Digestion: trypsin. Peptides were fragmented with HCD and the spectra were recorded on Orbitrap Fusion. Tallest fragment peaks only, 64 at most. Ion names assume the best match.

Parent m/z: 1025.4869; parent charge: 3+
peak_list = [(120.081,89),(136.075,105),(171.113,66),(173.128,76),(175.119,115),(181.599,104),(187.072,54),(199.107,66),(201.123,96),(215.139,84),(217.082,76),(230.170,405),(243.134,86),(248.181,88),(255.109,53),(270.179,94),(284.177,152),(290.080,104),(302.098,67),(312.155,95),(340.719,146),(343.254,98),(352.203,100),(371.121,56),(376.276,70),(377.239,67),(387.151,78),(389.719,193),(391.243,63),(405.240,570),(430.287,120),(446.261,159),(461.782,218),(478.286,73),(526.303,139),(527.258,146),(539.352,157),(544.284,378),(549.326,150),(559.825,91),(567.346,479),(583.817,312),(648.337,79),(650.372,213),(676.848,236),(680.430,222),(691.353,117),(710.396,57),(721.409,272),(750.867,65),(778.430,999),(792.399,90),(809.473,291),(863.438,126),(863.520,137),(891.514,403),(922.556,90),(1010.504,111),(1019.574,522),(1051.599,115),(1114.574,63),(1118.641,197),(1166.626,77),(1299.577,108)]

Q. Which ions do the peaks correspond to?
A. y1 +R (175.119); y5 (544.284); y6 +F (691.353); y7 +T (792.399); y8 +A (863.438); y9 +F (1010.504); y11 +C[Carbamidomethyl]E (1299.577); b1 +[TMT6plex]-L (343.254); b2 +S (430.287); b3 +H (567.346); b3²⁺ (284.177); b4 +L (680.430); b4²⁺ (340.719); b5 +E (809.473); b5²⁺ (405.240); b6 +L (922.556); b6²⁺ (461.782); b7 +E (1051.599); b7²⁺ (526.303); b8 +D (1166.626); b8²⁺ (583.817); b9²⁺ +E (648.337); b10²⁺ +G (676.848); y5-NH3 (527.258); a3 (539.352); int PT-CO (171.113); int EG (187.072); int PT (199.107); int LE-CO (215.139); int LE (243.134); int C[Carbamidomethyl]E (290.080); int DEG (302.098); Imm-F (120.081); Imm-Y (136.075); whole tag (230.170)

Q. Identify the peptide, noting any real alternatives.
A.
1. [TMT6plex]-LSHLELEDEGM[Oxidation]YIC[Carbamidomethyl]EFATFPTGNR, 99%

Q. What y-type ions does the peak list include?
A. y1, y5, y6, y7, y8, y9 and y11.

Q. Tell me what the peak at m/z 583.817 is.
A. m/z 583.817 is identified as b8²⁺, representing the first 8 residues (LSHLELED), charge 2+.